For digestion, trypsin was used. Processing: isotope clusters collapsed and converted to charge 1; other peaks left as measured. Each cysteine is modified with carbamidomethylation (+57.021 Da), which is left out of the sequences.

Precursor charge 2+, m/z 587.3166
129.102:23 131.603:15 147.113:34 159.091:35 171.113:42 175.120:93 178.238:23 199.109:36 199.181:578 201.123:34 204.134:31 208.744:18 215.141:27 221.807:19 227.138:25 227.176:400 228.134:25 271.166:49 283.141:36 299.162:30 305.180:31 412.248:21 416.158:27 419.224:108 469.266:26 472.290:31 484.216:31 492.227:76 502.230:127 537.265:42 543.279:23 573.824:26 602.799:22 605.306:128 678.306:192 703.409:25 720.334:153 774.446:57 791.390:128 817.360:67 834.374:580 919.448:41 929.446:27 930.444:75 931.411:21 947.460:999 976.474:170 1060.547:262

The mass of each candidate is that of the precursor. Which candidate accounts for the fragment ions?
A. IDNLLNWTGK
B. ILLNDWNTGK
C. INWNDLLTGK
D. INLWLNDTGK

B, peptide ILLNDWNTGK.

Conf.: secure, 99%
Annotated peaks: y8 (947.460), y7 (834.374), a2 (199.181), b2 (227.176), y9 (1060.547), y6 (720.334), y5 (605.306), y4 (419.224), Imm-W (159.091), y1 (147.113), y2 (204.134), y3 (305.180), internal NDW (416.158), y8-H2O (929.446), internal LN (228.134), y1-H2O (129.102)